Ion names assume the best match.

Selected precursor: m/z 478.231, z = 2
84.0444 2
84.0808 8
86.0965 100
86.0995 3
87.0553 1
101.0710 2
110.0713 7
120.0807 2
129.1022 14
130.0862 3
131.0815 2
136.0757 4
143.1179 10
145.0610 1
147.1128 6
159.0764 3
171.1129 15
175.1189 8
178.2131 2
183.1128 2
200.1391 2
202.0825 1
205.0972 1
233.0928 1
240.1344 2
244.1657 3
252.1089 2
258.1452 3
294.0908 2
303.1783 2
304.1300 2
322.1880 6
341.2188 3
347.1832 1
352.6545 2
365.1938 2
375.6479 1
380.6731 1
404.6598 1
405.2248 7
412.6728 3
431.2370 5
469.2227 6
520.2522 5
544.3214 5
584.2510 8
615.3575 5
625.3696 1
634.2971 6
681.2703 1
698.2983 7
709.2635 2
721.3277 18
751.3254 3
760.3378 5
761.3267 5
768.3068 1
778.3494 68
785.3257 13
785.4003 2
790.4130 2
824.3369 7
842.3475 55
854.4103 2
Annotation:
y1 +R: 175.1189
y2 +F: 322.1880
y5 +FN(deam)N: 698.2983
b1 +(ac)-K: 171.1129
b2 +S: 258.1452
b3 +F: 405.2248
b4 +N(deam): 520.2522
b5 +N: 634.2971
y6-17: 768.3068
b2-18: 240.1344
b4-17(2+): 252.1089
a1: 143.1179
parent-18(2+): 469.2227
imm(K-17): 84.0808
imm(N): 87.0553
imm(F): 120.0807
ID: (ac)-KSFN(deam)NFR, favoured; or (ac)-KSFNN(deam)FR, outside chance
Measured neutral mass: 954.447 Da

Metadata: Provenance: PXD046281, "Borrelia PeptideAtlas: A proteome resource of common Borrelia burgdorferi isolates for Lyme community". Species sampled: Borreliella burgdorferi. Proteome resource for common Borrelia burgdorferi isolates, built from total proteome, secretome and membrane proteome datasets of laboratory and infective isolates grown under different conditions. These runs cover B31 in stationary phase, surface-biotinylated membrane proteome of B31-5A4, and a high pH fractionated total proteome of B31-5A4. The sample: run type: fraction series; strain: B31-5A4; extract: total proteome, high pH reversed-phase fractionation; fraction: fraction 13.